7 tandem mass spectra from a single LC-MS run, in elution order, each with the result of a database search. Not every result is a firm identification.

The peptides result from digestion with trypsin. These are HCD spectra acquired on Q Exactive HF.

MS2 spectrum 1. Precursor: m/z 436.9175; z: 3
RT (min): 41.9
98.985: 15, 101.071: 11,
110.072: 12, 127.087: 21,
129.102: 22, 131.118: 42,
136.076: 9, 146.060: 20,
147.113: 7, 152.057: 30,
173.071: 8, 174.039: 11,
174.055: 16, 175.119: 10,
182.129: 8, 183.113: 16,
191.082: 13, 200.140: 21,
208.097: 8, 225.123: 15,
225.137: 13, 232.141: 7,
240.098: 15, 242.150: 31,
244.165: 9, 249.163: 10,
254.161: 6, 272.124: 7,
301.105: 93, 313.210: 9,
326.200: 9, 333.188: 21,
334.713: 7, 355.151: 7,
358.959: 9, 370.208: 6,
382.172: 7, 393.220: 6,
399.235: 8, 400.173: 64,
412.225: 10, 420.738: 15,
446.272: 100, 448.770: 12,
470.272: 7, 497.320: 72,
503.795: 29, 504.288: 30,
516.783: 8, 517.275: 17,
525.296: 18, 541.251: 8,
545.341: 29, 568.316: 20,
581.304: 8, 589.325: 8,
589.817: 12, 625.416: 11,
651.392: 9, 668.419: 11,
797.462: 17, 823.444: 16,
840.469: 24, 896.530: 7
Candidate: LQQVGDK[+43.0058]PRPK (90%)
Residues whose order the peaks leave open: L1-Q2, G5-D6, P8-R9
Identified fragments:
98.985: 15 <?>, 101.071: 11 <Imm-Q>,
110.072: 12 <?>, 127.087: 21 <?>,
129.102: 22 <y1-18>, 131.118: 42 <?>,
136.076: 9 <?>, 146.060: 20 <?>,
147.113: 7 <y1>, 152.057: 30 <?>,
173.071: 8 <?>, 174.039: 11 <?>,
174.055: 16 <?>, 175.119: 10 <?>,
182.129: 8 <?>, 183.113: 16 <?>,
191.082: 13 <?>, 200.140: 21 <?>,
208.097: 8 <?>, 225.123: 15 <b2-17>,
225.137: 13 <?>, 232.141: 7 <?>,
240.098: 15 <?>, 242.150: 31 <b2>,
244.165: 9 <y2>, 249.163: 10 <y4^2>,
254.161: 6 <?>, 272.124: 7 <int(VGD)>,
301.105: 93 <?>, 313.210: 9 <?>,
326.200: 9 <y5-17^2>, 333.188: 21 <?>,
334.713: 7 <y5^2>, 355.151: 7 <?>,
358.959: 9 <?>, 370.208: 6 <b3>,
382.172: 7 <?>, 393.220: 6 <?>,
399.235: 8 <?>, 400.173: 64 <?>,
412.225: 10 <y7-17^2>, 420.738: 15 <y7^2>,
446.272: 100 <?>, 448.770: 12 <?>,
470.272: 7 <y8^2>, 497.320: 72 <y4>,
503.795: 29 <?>, 504.288: 30 <?>,
516.783: 8 <?>, 517.275: 17 <?>,
525.296: 18 <y9-18^2>, 541.251: 8 <?>,
545.341: 29 <?>, 568.316: 20 <?>,
581.304: 8 <?>, 589.325: 8 <y10-18^2>,
589.817: 12 <y10-17^2>, 625.416: 11 <?>,
651.392: 9 <y5-17>, 668.419: 11 <y5>,
797.462: 17 <?>, 823.444: 16 <y7-17>,
840.469: 24 <y7>, 896.530: 7 <?>

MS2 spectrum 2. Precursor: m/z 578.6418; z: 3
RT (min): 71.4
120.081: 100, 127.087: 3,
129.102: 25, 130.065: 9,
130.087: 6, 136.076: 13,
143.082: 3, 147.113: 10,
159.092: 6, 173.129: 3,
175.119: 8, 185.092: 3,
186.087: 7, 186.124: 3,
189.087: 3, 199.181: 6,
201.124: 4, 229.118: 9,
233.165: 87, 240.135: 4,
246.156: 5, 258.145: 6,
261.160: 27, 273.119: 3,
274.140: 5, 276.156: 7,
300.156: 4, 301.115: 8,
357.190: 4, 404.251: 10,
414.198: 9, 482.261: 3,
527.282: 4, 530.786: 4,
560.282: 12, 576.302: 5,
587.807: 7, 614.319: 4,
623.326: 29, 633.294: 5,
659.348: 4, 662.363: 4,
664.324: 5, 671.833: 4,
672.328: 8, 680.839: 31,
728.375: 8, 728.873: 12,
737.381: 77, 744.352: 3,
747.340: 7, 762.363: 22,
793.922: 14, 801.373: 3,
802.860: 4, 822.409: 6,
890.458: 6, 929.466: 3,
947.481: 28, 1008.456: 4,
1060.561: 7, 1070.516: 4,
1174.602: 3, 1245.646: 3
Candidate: none found

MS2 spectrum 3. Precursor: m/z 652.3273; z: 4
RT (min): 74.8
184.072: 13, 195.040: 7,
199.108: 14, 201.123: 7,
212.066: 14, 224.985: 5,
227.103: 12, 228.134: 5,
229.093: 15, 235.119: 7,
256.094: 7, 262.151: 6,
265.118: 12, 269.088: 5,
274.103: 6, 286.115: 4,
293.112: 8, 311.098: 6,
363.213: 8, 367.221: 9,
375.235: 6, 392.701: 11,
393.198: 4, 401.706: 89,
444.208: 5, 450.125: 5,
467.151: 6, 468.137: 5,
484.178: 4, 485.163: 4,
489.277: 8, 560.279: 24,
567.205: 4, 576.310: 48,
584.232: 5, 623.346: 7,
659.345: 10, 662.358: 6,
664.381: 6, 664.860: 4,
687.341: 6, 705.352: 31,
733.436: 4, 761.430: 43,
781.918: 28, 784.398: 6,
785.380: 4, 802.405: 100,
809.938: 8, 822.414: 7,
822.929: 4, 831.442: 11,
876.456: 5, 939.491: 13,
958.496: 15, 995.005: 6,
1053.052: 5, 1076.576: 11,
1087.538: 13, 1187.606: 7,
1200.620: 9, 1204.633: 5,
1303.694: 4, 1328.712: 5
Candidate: NNGSEVQSLDPHKIEGVPESNVSR[+14.0157] (75%)
Identified fragments:
184.072: 13 <?>, 195.040: 7 <?>,
199.108: 14 <int(PE-28)>, 201.123: 7 <int(SL)>,
212.066: 14 <b2-17>, 224.985: 5 <?>,
227.103: 12 <int(PE)>, 228.134: 5 <int(VQ)>,
229.093: 15 <b2>, 235.119: 7 <int(PH)>,
256.094: 7 <int(GSE-18)>, 262.151: 6 <?>,
265.118: 12 <?>, 269.088: 5 <b3-17>,
274.103: 6 <int(GSE)>, 286.115: 4 <b3>,
293.112: 8 <?>, 311.098: 6 <?>,
363.213: 8 <int(PHK)>, 367.221: 9 <?>,
375.235: 6 <y3>, 392.701: 11 <y7-18^2>,
393.198: 4 <y7-17^2>, 401.706: 89 <y7^2>,
444.208: 5 <int(SEVQ)>, 450.125: 5 <?>,
467.151: 6 <?>, 468.137: 5 <?>,
484.178: 4 <b5-18>, 485.163: 4 <b5-17>,
489.277: 8 <y4>, 560.279: 24 <?>,
567.205: 4 <?>, 576.310: 48 <y5>,
584.232: 5 <b6-17>, 623.346: 7 <?>,
659.345: 10 <?>, 662.358: 6 <int(PHKIEG)>,
664.381: 6 <?>, 664.860: 4 <y12^2>,
687.341: 6 <y6-18>, 705.352: 31 <y6>,
733.436: 4 <?>, 761.430: 43 <?>,
781.918: 28 <y14^2>, 784.398: 6 <y7-18>,
785.380: 4 <y7-17>, 802.405: 100 <y7>,
809.938: 8 <?>, 822.414: 7 <?>,
822.929: 4 <?>, 831.442: 11 <?>,
876.456: 5 <?>, 939.491: 13 <y17^2>,
958.496: 15 <y9>, 995.005: 6 <y18-17^2>,
1053.052: 5 <y19^2>, 1076.576: 11 <?>,
1087.538: 13 <y10>, 1187.606: 7 <?>,
1200.620: 9 <y11>, 1204.633: 5 <?>,
1303.694: 4 <?>, 1328.712: 5 <y12>

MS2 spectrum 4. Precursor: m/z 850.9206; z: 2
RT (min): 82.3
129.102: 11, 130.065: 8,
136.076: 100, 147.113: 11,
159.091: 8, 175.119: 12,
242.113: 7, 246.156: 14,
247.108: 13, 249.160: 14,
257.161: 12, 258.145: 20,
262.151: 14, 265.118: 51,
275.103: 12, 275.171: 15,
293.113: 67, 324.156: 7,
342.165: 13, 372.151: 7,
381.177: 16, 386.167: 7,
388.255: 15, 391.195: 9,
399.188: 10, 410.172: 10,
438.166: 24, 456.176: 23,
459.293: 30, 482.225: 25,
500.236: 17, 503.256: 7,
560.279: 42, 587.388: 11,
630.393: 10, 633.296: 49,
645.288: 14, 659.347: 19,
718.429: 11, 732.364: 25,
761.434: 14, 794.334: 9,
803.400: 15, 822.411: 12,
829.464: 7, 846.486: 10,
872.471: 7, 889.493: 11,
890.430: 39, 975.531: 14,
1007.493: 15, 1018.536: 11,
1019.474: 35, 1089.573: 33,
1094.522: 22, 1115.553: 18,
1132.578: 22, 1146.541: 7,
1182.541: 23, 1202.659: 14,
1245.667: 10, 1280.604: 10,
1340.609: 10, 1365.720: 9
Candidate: EYYLNEQMK[+43.0058]AIQK (90%)
Residues whose order the peaks leave open: E1-Y2
Identified fragments:
129.102: 11 <y1-18>, 130.065: 8 <?>,
136.076: 100 <Imm-Y>, 147.113: 11 <y1>,
159.091: 8 <?>, 175.119: 12 <?>,
242.113: 7 <?>, 246.156: 14 <?>,
247.108: 13 <?>, 249.160: 14 <?>,
257.161: 12 <y2-18>, 258.145: 20 <y2-17>,
262.151: 14 <?>, 265.118: 51 <a2>,
275.103: 12 <b2-18>, 275.171: 15 <y2>,
293.113: 67 <b2>, 324.156: 7 <?>,
342.165: 13 <?>, 372.151: 7 <int(NEQ)>,
381.177: 16 <?>, 386.167: 7 <?>,
388.255: 15 <y3>, 391.195: 9 <int(YLN)>,
399.188: 10 <?>, 410.172: 10 <?>,
438.166: 24 <b3-18>, 456.176: 23 <b3>,
459.293: 30 <y4>, 482.225: 25 <?>,
500.236: 17 <?>, 503.256: 7 <?>,
560.279: 42 <?>, 587.388: 11 <?>,
630.393: 10 <y5>, 633.296: 49 <?>,
645.288: 14 <?>, 659.347: 19 <?>,
718.429: 11 <?>, 732.364: 25 <?>,
761.434: 14 <y6>, 794.334: 9 <b6-18>,
803.400: 15 <?>, 822.411: 12 <?>,
829.464: 7 <?>, 846.486: 10 <?>,
872.471: 7 <y7-17>, 889.493: 11 <y7>,
890.430: 39 <?>, 975.531: 14 <?>,
1007.493: 15 <?>, 1018.536: 11 <y8>,
1019.474: 35 <?>, 1089.573: 33 <?>,
1094.522: 22 <?>, 1115.553: 18 <y9-17>,
1132.578: 22 <y9>, 1146.541: 7 <?>,
1182.541: 23 <?>, 1202.659: 14 <?>,
1245.667: 10 <y10>, 1280.604: 10 <?>,
1340.609: 10 <?>, 1365.720: 9 <?>

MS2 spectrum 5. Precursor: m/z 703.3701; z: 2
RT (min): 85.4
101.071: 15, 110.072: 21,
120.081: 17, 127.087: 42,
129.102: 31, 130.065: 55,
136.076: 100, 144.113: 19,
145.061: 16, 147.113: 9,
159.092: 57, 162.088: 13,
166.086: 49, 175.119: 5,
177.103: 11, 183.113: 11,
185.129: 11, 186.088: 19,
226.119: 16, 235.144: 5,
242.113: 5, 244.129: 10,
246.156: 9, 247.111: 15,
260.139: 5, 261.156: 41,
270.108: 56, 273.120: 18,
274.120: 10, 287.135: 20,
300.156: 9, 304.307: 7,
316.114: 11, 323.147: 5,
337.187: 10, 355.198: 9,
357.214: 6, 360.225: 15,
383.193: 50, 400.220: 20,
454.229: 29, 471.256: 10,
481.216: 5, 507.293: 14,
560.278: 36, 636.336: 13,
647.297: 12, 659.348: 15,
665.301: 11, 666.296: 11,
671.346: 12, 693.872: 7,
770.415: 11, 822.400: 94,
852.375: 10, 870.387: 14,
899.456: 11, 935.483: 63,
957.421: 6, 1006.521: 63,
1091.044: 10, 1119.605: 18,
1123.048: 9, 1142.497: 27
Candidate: K[+43.0058]DIALGEEFVNK (85%)
Residues whose order the peaks leave open: K1-D2
Identified fragments:
101.071: 15 <?>, 110.072: 21 <?>,
120.081: 17 <Imm-F>, 127.087: 42 <?>,
129.102: 31 <y1-18>, 130.065: 55 <?>,
136.076: 100 <?>, 144.113: 19 <a1>,
145.061: 16 <?>, 147.113: 9 <y1>,
159.092: 57 <?>, 162.088: 13 <?>,
166.086: 49 <?>, 175.119: 5 <?>,
177.103: 11 <?>, 183.113: 11 <?>,
185.129: 11 <int(IA)>, 186.088: 19 <?>,
226.119: 16 <?>, 235.144: 5 <?>,
242.113: 5 <?>, 244.129: 10 <y2-17>,
246.156: 9 <?>, 247.111: 15 <?>,
260.139: 5 <?>, 261.156: 41 <y2>,
270.108: 56 <b2-17>, 273.120: 18 <?>,
274.120: 10 <?>, 287.135: 20 <b2>,
300.156: 9 <int(DIA)>, 304.307: 7 <?>,
316.114: 11 <int(GEE)>, 323.147: 5 <?>,
337.187: 10 <?>, 355.198: 9 <?>,
357.214: 6 <?>, 360.225: 15 <y3>,
383.193: 50 <y6^2>, 400.220: 20 <b3>,
454.229: 29 <b4-17>, 471.256: 10 <b4>,
481.216: 5 <?>, 507.293: 14 <y4>,
560.278: 36 <?>, 636.336: 13 <y5>,
647.297: 12 <?>, 659.348: 15 <?>,
665.301: 11 <?>, 666.296: 11 <?>,
671.346: 12 <?>, 693.872: 7 <?>,
770.415: 11 <?>, 822.400: 94 <y7>,
852.375: 10 <?>, 870.387: 14 <?>,
899.456: 11 <b8>, 935.483: 63 <y8>,
957.421: 6 <?>, 1006.521: 63 <y9>,
1091.044: 10 <?>, 1119.605: 18 <y10>,
1123.048: 9 <?>, 1142.497: 27 <?>

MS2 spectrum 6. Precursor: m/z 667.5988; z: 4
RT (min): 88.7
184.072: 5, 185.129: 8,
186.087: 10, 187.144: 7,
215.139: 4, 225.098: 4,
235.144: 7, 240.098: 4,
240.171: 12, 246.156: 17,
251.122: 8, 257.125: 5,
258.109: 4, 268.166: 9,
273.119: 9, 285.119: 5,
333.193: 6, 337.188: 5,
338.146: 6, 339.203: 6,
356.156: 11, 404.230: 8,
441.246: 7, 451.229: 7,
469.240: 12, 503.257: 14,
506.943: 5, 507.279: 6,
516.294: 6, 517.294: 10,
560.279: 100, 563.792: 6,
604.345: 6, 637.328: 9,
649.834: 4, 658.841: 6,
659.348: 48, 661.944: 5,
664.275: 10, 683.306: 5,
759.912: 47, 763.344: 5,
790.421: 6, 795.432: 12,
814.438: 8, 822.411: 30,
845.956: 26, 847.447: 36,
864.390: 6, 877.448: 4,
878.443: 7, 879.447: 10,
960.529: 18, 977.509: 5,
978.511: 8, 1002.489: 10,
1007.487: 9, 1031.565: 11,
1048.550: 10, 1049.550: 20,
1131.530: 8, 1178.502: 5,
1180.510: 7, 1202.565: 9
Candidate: MFQQEVTITAPN[-17.0265]GLHTRPAAQFVK (20%); alternatively MFQQEVTITAPNGLHTRPAAQ[-17.0265]FVK (10%)
The peaks do not settle the modification site.
Identified fragments for the first candidate:
184.072: 5 <?>, 185.129: 8 <?>,
186.087: 10 <?>, 187.144: 7 <?>,
215.139: 4 <?>, 225.098: 4 <?>,
235.144: 7 <?>, 240.098: 4 <?>,
240.171: 12 <?>, 246.156: 17 <?>,
251.122: 8 <a2>, 257.125: 5 <?>,
258.109: 4 <?>, 268.166: 9 <?>,
273.119: 9 <?>, 285.119: 5 <?>,
333.193: 6 <?>, 337.188: 5 <?>,
338.146: 6 <?>, 339.203: 6 <?>,
356.156: 11 <?>, 404.230: 8 <?>,
441.246: 7 <?>, 451.229: 7 <?>,
469.240: 12 <?>, 503.257: 14 <?>,
506.943: 5 <y14^3>, 507.279: 6 <y14^3+i>,
516.294: 6 <?>, 517.294: 10 <?>,
560.279: 100 <?>, 563.792: 6 <?>,
604.345: 6 <?>, 637.328: 9 <?>,
649.834: 4 <?>, 658.841: 6 <?>,
659.348: 48 <?>, 661.944: 5 <?>,
664.275: 10 <b5>, 683.306: 5 <?>,
759.912: 47 <y14^2>, 763.344: 5 <b6>,
790.421: 6 <?>, 795.432: 12 <y15^2>,
814.438: 8 <?>, 822.411: 30 <?>,
845.956: 26 <y16^2>, 847.447: 36 <?>,
864.390: 6 <b7>, 877.448: 4 <?>,
878.443: 7 <?>, 879.447: 10 <?>,
960.529: 18 <?>, 977.509: 5 <?>,
978.511: 8 <?>, 1002.489: 10 <?>,
1007.487: 9 <?>, 1031.565: 11 <?>,
1048.550: 10 <?>, 1049.550: 20 <?>,
1131.530: 8 <?>, 1178.502: 5 <?>,
1180.510: 7 <?>, 1202.565: 9 <?>

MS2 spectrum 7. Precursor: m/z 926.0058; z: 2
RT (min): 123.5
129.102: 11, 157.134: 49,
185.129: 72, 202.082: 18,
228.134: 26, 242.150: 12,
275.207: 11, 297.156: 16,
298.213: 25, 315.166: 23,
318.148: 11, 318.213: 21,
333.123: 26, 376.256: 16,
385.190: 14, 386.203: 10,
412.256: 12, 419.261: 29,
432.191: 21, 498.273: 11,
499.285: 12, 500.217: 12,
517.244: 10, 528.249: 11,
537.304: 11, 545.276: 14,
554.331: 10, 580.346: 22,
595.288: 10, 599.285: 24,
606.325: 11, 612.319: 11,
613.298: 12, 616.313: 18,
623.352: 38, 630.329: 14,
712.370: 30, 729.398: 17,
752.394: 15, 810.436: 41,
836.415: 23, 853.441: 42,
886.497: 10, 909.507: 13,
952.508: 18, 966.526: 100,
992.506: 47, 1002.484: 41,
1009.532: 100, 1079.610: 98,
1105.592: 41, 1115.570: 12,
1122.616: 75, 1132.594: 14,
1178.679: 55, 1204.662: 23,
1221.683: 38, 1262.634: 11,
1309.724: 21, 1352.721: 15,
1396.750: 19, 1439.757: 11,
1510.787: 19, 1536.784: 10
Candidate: ALLNSMVIGVTEGFTK[+43.0058]K (90%)
Residues whose order the peaks leave open: A1-L2, G13-F14, K16-K17
Identified fragments:
129.102: 11 <y1-18>, 157.134: 49 <a2>,
185.129: 72 <b2>, 202.082: 18 <int(NS)>,
228.134: 26 <int(LN)>, 242.150: 12 <?>,
275.207: 11 <?>, 297.156: 16 <int(LNS-18)>,
298.213: 25 <b3>, 315.166: 23 <int(LNS)>,
318.148: 11 <int(SMV)>, 318.213: 21 <y2>,
333.123: 26 <int(NSM)>, 376.256: 16 <?>,
385.190: 14 <?>, 386.203: 10 <?>,
412.256: 12 <b4>, 419.261: 29 <y3>,
432.191: 21 <int(NSMV)>, 498.273: 11 <?>,
499.285: 12 <b5>, 500.217: 12 <?>,
517.244: 10 <?>, 528.249: 11 <?>,
537.304: 11 <?>, 545.276: 14 <?>,
554.331: 10 <?>, 580.346: 22 <?>,
595.288: 10 <?>, 599.285: 24 <?>,
606.325: 11 <y5-17>, 612.319: 11 <b6-18>,
613.298: 12 <b6-17>, 616.313: 18 <?>,
623.352: 38 <y5>, 630.329: 14 <b6>,
712.370: 30 <b7-17>, 729.398: 17 <b7>,
752.394: 15 <y6>, 810.436: 41 <?>,
836.415: 23 <y7-17>, 853.441: 42 <y7>,
886.497: 10 <?>, 909.507: 13 <?>,
952.508: 18 <y8>, 966.526: 100 <?>,
992.506: 47 <y9-17>, 1002.484: 41 <?>,
1009.532: 100 <y9>, 1079.610: 98 <?>,
1105.592: 41 <y10-17>, 1115.570: 12 <?>,
1122.616: 75 <y10>, 1132.594: 14 <?>,
1178.679: 55 <?>, 1204.662: 23 <y11-17>,
1221.683: 38 <y11>, 1262.634: 11 <?>,
1309.724: 21 <?>, 1352.721: 15 <y12>,
1396.750: 19 <?>, 1439.757: 11 <y13>,
1510.787: 19 <?>, 1536.784: 10 <y14-17>